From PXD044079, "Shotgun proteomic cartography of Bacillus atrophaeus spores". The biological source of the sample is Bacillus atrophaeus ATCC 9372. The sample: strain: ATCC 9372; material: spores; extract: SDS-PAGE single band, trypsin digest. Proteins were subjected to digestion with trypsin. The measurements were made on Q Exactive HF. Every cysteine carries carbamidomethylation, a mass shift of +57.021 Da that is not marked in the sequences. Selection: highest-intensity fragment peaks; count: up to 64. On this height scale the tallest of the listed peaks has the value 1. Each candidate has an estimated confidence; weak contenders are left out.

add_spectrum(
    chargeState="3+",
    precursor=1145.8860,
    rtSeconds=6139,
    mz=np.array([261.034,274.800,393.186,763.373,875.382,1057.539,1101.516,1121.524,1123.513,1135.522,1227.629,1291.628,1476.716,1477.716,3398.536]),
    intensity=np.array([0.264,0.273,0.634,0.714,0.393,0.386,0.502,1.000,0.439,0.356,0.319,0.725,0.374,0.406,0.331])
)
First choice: TPGHPEYGHTAGVDATTGPLGQGIGMAVGM[+15.9949]AIAER (tentative)
Peak annotations: 393.186 is b4; 763.373 is y7; 875.382 is b18++; 1057.539 is y22-H2O++; 1101.516 is b23++; 1121.524 is y11; 1291.628 is y13; 1476.716 is y15; 1477.716 is y15 isotope